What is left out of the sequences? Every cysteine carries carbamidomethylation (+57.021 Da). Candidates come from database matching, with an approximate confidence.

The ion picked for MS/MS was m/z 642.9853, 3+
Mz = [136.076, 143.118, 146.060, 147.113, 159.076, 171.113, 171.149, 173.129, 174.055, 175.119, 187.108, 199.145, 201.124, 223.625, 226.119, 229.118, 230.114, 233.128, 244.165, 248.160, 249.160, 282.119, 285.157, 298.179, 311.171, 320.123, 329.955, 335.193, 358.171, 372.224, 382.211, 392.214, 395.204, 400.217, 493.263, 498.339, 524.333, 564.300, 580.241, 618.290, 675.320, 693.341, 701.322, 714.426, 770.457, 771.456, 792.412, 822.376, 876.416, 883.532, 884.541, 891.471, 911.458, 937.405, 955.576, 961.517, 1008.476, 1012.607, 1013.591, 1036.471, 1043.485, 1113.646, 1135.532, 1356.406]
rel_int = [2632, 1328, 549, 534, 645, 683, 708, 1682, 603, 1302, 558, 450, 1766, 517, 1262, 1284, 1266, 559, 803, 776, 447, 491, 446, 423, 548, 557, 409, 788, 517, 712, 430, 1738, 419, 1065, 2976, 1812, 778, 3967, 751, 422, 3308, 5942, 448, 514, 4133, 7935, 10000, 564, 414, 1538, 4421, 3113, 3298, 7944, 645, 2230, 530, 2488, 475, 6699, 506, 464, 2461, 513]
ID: KDNPYGFDVVVEATGSTK
Estimated probability: 0.99
Precursor error: -1.6 ppm; Intensity explained: 58%; Bonds covered: 14 of 17; Protein match: Enoyl reductase (ER) domain-containing protein (BJF96_g212, A0A2J8F1L9); Position in protein: 232-249; Organism: Verticillium dahliae; Order not fixed by the main ion series: K1-N3, P4-Y5
Assigned peaks: immonium Y = 136.076, y1+ = 147.113, int. TG = 159.076, int. VV-CO = 171.149, int. VV = 199.145, int. VE-CO = 201.124, b2-H2O+ = 226.119, int. VE = 229.118, int. ATG = 230.114, y2+ = 248.160, int. GFD = 320.123, y3+ = 335.193, b3+ = 358.171, y4+ = 392.214, y5+ = 493.263, y6+ = 564.300, int. PYGFD = 580.241, b5+ = 618.290, b6+ = 675.320, y7+ = 693.341, y8+ = 792.412, b7+ = 822.376, y9+ = 891.471, b8+ = 937.405, a9+ = 1008.476, b9+ = 1036.471, b10+ = 1135.532

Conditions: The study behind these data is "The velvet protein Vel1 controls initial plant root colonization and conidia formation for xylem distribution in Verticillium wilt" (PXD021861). In terms of species, the sample is from Verticillium dahliae JR2. Sample conditions: strain: JR2; material: mycelium; medium: potato dextrose medium; time: 72 h growth; extract: GFP-Trap affinity pull-down. Digestion: trypsin. Tandem mass spectra were obtained on Q Exactive HF. Peaks come from MaxQuant's processed lists, in which most multiply charged fragments are given as 1+.